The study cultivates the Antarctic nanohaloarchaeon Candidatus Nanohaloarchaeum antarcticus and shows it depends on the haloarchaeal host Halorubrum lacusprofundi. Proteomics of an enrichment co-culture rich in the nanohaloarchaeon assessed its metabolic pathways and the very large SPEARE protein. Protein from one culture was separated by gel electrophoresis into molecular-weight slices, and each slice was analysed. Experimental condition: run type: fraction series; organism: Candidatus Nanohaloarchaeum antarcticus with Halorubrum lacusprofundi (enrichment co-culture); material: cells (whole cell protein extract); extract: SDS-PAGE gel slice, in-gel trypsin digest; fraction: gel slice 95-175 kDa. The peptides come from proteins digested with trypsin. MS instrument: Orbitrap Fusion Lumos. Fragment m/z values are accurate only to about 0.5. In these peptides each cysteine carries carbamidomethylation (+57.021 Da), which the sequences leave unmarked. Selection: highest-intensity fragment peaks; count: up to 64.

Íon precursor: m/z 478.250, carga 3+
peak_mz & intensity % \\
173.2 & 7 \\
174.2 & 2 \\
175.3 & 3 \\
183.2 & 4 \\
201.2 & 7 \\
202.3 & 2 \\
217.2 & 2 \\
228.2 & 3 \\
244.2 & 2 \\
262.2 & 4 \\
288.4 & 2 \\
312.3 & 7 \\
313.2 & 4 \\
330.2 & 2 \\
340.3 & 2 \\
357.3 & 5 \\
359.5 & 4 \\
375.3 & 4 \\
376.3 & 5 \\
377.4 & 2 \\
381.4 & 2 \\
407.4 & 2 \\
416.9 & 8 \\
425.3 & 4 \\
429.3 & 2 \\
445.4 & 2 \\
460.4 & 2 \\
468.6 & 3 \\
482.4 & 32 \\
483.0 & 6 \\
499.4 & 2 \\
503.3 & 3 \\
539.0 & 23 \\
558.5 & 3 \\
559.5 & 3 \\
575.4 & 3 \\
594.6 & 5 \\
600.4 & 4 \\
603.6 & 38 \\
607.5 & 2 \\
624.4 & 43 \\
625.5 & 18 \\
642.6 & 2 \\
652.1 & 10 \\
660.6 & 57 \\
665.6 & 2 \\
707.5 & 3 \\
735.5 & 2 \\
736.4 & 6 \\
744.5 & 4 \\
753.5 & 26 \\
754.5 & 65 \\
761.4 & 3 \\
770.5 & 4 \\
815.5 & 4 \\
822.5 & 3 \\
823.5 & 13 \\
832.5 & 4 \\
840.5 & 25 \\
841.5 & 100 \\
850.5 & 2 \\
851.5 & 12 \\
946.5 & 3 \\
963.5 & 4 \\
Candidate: INEIMAGEFRPR - 99%
Intensity explained: 33%
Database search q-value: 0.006
Precursor neutral mass: 1431.728 Da
Order not shown by the fragments: G7-E8, F9-P11
Fragment assignments: 175.3 -> y1 | 228.2 -> b2 | 357.3 -> b3 | 381.4 -> y6++ | 416.9 -> y7++ | 482.4 -> y8++ | 539.0 -> y9++ | 575.4 -> y4 | 603.6 -> y10++ | 660.6 -> y11++ | 761.4 -> y6 | 832.5 -> y7 | 840.5 -> b8-H2O | 963.5 -> y8